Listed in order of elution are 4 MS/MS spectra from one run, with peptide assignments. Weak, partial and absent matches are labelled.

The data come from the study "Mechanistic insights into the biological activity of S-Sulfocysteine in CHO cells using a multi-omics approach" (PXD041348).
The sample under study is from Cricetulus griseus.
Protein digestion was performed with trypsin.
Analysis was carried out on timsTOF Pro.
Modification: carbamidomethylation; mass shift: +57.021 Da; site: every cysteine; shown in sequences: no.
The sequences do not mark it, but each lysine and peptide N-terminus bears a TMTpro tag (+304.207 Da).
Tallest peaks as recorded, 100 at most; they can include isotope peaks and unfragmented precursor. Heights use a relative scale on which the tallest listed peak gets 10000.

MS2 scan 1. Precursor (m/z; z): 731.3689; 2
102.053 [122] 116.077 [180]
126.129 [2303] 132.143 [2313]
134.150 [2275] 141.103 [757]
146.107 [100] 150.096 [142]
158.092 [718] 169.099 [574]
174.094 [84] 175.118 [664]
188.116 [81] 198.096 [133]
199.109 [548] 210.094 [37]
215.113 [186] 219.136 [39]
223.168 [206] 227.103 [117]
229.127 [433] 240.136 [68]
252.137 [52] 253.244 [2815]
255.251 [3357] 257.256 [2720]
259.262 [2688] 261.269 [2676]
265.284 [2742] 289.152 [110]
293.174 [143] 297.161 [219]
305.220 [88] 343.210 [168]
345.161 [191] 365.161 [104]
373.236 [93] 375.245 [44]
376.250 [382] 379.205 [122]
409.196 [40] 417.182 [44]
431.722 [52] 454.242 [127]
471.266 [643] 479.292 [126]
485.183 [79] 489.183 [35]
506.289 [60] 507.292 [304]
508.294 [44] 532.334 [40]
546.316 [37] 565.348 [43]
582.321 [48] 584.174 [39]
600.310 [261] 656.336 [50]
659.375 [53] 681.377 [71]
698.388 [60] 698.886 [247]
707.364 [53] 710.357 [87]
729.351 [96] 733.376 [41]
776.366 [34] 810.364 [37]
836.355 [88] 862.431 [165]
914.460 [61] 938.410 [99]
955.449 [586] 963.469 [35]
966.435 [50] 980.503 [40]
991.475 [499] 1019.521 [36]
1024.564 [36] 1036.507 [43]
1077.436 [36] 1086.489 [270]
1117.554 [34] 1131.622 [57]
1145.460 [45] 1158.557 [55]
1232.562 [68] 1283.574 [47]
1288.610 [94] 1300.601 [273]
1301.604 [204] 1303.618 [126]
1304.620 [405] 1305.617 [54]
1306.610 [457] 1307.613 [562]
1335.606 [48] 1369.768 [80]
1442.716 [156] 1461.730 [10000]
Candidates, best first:
  AMPEEEPAAGR: high, 90%
Intensity explained: 45% | Backbone bonds with an ion: 6 of 10
Assignments: precursor+ = 1461.730 | reporter ion = 132.143 | reporter ion = 126.129 | reporter ion = 134.150 | y_1-NH3+ = 158.092 | y_1+ = 175.118 | y_5+ = 471.266 | y_9+ = 955.449 | b_6+ = 991.475 | b_1+ = 376.250 | b_2+ = 507.292 | y_10+ = 1086.489 | y_6+ = 600.310 | y_2-NH3+ = 215.113 | b_5+ = 862.431 | y_5-NH3+ = 454.242 | a_2+ = 479.292 | y_7+ = 729.351 | b_2+ 13C = 508.294

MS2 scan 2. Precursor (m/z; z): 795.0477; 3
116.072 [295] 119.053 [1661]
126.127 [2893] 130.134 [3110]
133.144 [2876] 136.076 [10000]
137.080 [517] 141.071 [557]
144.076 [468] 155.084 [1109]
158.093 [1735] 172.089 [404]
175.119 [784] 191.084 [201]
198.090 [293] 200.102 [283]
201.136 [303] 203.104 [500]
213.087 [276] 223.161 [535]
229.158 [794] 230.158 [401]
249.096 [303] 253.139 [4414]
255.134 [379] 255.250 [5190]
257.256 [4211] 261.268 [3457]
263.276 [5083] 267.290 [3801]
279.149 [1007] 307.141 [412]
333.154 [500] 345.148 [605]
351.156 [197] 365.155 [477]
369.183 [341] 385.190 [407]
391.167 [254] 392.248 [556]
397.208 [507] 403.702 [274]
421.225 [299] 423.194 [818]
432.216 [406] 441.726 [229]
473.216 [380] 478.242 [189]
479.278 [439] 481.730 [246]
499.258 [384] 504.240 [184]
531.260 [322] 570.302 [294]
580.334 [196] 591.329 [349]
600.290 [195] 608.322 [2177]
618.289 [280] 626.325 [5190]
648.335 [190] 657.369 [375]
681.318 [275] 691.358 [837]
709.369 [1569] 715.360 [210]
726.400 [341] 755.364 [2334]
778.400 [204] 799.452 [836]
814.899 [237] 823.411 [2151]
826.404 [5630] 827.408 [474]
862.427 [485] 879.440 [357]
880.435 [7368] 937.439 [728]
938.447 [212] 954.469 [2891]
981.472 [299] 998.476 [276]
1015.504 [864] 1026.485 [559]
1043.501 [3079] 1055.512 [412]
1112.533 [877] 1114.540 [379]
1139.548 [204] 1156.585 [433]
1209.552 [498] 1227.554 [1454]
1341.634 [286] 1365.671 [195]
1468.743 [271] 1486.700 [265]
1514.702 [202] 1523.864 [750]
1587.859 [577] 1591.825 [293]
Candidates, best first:
  SSETNGYLDGTQAEPEAGPR: very high, 99%
Intensity explained: 55% | Backbone bonds with an ion: 15 of 19
Assignments: imm Y = 136.076 | b_6+ = 880.435 | y_8+ = 826.404 | y_6+ = 626.325 | reporter ion = 130.134 | b_7+ = 1043.501 | reporter ion = 126.127 | y_9+ = 954.469 | reporter ion = 133.144 | y_7+ = 755.364 | b_3+ = 608.322 | b_5+ = 823.411 | y_1-NH3+ = 158.093 | b_4+ = 709.369 | y_12+ = 1227.554 | y_11+ = 1112.533 | a_7+ = 1015.504 | b_4-H2O+ = 691.358 | y_1+ = 175.119 | y_9-NH3+ = 937.439 | b_1+ = 392.248 | imm Y 13C = 137.080 | y_12-H2O+ = 1209.552 | b_6-H2O+ = 862.427 | y_8+ 13C = 827.408 | b_2+ = 479.278 | b_8+ = 1156.585 | y_10+ = 1055.512 | y_7-H2O++ = 369.183 | internal QA = 200.102 | y_9-NH3+ 13C = 938.447 | b_8-NH3+ = 1139.548

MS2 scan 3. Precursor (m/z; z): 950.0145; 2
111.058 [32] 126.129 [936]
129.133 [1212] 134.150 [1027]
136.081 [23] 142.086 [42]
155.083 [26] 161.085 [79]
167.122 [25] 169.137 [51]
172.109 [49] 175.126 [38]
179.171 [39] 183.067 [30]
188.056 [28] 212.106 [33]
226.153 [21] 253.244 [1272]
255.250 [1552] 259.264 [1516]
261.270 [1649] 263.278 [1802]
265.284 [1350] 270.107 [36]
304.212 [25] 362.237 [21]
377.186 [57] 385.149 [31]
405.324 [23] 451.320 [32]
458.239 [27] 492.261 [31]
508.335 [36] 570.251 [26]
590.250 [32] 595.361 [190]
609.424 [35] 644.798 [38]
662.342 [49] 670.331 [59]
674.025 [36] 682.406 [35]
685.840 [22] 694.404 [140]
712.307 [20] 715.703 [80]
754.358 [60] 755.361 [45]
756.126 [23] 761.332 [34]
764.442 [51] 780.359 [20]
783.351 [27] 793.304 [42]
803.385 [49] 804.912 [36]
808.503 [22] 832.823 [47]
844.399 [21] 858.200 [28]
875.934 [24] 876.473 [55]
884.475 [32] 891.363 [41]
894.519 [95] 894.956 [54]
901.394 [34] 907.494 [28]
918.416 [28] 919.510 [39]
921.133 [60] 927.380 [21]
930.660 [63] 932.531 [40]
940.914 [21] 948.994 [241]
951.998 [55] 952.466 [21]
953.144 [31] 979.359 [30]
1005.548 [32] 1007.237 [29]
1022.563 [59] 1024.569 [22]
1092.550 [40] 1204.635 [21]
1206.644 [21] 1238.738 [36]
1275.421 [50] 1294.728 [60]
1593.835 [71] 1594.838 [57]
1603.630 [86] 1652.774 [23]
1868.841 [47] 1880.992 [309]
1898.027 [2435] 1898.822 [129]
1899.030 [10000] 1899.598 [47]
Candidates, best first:
  GNEGTLESINEK: low, 60%
Assignments: precursor+ = 1899.030 | reporter ion = 129.133 | reporter ion = 134.150 | reporter ion = 126.129 | y_3+ = 694.404 | y_5+ = 894.519 | y_9+ = 1294.728 | b_6+ = 876.473 | b_4+ = 662.342 | b_8+ = 1092.550 | y_6-H2O+ = 1005.548 | y_1+ = 451.320 | b_1+ = 362.237

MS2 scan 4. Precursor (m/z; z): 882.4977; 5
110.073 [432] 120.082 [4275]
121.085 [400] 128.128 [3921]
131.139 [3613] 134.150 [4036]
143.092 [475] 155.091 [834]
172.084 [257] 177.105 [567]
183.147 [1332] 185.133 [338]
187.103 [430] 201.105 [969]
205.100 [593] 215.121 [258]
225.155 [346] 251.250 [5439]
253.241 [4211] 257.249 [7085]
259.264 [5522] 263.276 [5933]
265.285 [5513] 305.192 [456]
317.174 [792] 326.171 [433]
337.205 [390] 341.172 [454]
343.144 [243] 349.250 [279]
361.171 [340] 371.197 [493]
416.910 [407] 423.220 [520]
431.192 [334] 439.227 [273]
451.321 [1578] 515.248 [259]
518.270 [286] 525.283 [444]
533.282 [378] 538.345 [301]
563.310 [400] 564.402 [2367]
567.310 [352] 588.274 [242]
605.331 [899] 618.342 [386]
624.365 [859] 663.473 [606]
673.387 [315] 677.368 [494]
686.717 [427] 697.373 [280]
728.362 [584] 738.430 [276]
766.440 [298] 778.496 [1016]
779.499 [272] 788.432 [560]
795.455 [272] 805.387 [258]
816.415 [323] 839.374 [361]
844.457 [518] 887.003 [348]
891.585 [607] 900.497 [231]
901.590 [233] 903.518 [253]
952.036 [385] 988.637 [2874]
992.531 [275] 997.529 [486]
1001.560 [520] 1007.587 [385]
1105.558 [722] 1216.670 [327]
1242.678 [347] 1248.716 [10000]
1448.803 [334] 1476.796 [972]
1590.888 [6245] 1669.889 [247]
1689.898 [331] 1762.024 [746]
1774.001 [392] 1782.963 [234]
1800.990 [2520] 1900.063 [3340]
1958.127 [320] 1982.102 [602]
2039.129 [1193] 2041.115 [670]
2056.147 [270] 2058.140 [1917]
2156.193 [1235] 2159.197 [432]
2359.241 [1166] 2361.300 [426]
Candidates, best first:
  GENPNKPMNPLVTGVFGAIAGAASVFGNTPLDVIK: very high, 99%
Intensity explained: 46% | Backbone bonds with an ion: 18 of 34
Assignments: b_6+ = 1248.716 | b_9+ = 1590.888 | imm F = 120.082 | reporter ion = 134.150 | reporter ion = 128.128 | reporter ion = 131.139 | b_12+ = 1900.063 | y_6+ = 988.637 | b_11+ = 1800.990 | y_2+ = 564.402 | b_14+ = 2058.140 | y_1+ = 451.321 | y_4+ = 778.496 | b_8+ = 1476.796 | b_3+ = 605.331 | b_14-NH3+ = 2041.115 | y_5+ = 891.585 | y_3+ = 663.473 | b_10++ = 844.457 | internal PLD = 326.171 | b_17+ = 2361.300 | imm F 13C = 121.085 | b_18++ = 1216.670 | b_5+ = 816.415 | b_7++ = 673.387 | b_13-NH3++ = 992.531 | y_4+ 13C = 779.499 | b_10-H2O+ = 1669.889 | internal PMN = 343.144 | b_11-H2O+ = 1782.963